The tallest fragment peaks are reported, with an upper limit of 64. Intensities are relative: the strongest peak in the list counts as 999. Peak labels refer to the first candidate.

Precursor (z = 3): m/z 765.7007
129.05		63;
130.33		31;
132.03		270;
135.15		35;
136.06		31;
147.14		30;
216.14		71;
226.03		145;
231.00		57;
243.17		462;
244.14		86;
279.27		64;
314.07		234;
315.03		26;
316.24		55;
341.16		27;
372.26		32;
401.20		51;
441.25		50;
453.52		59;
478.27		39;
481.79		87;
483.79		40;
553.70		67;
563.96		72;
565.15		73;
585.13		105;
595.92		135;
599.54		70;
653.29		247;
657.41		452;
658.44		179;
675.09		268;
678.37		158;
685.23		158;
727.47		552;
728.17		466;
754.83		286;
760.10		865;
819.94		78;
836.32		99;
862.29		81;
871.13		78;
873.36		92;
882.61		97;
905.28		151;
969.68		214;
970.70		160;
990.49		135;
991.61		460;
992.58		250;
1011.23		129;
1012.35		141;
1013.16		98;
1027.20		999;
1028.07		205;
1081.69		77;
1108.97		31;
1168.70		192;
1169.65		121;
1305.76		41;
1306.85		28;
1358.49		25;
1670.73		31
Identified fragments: 231.00 is y2 +DP, 882.61 is y8, 1081.69 is y10 +AQ, 1168.70 is y11 +S, 585.13 is y11^2, 1305.76 is y12 +H, 653.29 is y12^2, 481.79 is y13^3 +H, 1670.73 is y15 +DL, 991.61 is y18^2 +SSH, 1027.20 is y19^2 +A, 685.23 is y19^3, 728.17 is y20^3 +Q, 243.17 is b2 +NQ, 314.07 is b3 +A, 401.20 is b4 +S, 990.49 is b9, 727.47 is b20^3, 441.25 is y4-18, 226.03 is b2-17, 754.83 is b14-18^2, 836.32 is y15^2 or b8-17, 760.10 is p-18^3, 1169.65 is y11+i, 1306.85 is y12+i
Top candidate: NQASSHDLHHSAQLGRPLDDP 90%
Modified residues: none; Calculated mass: 2294.0788 Da; Mass error: +0.6 ppm; Backbone bonds with an ion: 12 of 20; Observed mass: 2294.080 Da

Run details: The sample derives from Mus musculus. Experimental condition: strain: Swiss; material: brain synaptic membrane fraction; time: postnatal day 15; extract: immunoprecipitation, on-bead tryptic digest. The digest was prepared with trypsin. The mass spectrometer used was Orbitrap Fusion Lumos, with HCD as the fragmentation method. Fragment tolerance: 0.5 m/z.